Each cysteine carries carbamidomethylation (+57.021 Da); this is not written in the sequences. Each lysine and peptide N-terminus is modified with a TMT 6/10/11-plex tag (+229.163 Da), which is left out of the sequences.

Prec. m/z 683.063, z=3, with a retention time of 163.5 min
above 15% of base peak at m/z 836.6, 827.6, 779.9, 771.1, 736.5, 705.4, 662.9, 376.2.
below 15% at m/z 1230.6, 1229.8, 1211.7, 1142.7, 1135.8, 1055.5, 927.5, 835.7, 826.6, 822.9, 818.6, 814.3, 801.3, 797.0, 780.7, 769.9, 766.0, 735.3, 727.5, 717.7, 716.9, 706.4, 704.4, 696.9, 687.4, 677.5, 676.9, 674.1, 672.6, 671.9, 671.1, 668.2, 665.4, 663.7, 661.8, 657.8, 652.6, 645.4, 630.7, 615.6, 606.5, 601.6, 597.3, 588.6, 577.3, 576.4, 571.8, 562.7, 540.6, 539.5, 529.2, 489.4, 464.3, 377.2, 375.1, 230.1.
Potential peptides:
  GIELGDIQSSIESIK (99%)
Monoisotopic mass: 2046.1614 Da | Bond coverage: 9 of 14 | Protein's organism: Homo sapiens | Measured neutral mass: 2046.167 Da
Ions assigned: y(1) (376.2) | y(1) M+1 (377.2) | b(7)++ (464.3) | y(2) (489.4) | b(9)++ (571.8) | y(3) (576.4) | y(3) M+1 (577.3) | b(11)-H2O++ (662.9) | b(11)++ (671.9) | y(4)-H2O (687.4) | y(4) (705.4) | y(4) M+1 (706.4) | b(12)++ (736.5) | b(13)-H2O++ (771.1) | b(13)++ (779.9) | b(6) (814.3) | y(5) (818.6) | b(14)-H2O++ (827.6) | b(14)++ (836.6) | b(7) (927.5) | b(8) (1055.5) | b(10)-H2O (1211.7) | b(10) (1229.8) | b(10) M+1 (1230.6)

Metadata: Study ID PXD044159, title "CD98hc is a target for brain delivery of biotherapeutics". The sample under study is from Homo sapiens. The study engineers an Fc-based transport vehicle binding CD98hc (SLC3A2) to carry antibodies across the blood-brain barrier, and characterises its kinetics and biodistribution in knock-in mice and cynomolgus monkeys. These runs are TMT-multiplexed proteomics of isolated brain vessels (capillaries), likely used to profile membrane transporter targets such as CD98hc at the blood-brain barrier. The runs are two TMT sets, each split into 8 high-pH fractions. Proteins were cut into peptides with trypsin. The peptide ions were fragmented by CID; the mass spectrometer was Orbitrap Fusion. Fragment m/z values are accurate only to about 0.5.